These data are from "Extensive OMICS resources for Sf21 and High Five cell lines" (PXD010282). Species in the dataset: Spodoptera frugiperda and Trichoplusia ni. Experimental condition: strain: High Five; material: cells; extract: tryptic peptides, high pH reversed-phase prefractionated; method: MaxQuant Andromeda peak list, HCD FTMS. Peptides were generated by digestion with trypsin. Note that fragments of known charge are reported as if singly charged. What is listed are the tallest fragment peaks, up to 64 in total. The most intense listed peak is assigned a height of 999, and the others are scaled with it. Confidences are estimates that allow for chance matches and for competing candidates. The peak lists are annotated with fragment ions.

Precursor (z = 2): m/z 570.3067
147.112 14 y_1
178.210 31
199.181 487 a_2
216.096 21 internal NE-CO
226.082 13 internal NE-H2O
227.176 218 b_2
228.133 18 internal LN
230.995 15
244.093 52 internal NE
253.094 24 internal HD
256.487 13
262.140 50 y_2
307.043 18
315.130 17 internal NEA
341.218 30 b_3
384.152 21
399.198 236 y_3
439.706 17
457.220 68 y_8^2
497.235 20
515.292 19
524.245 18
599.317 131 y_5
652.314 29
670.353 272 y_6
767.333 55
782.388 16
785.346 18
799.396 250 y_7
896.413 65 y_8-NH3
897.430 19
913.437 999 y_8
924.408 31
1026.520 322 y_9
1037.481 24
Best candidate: ILNEASIHDK [99%]
Error: +0.5 ppm; Explained intensity: 90%; Protein match: Proteasomal ATPase-associated factor 1 (LOC113501680, A0A7E5WDC5); Organism: Trichoplusia ni; Precursor neutral mass: 1138.599 Da; Order not shown by the fragments: S6-I7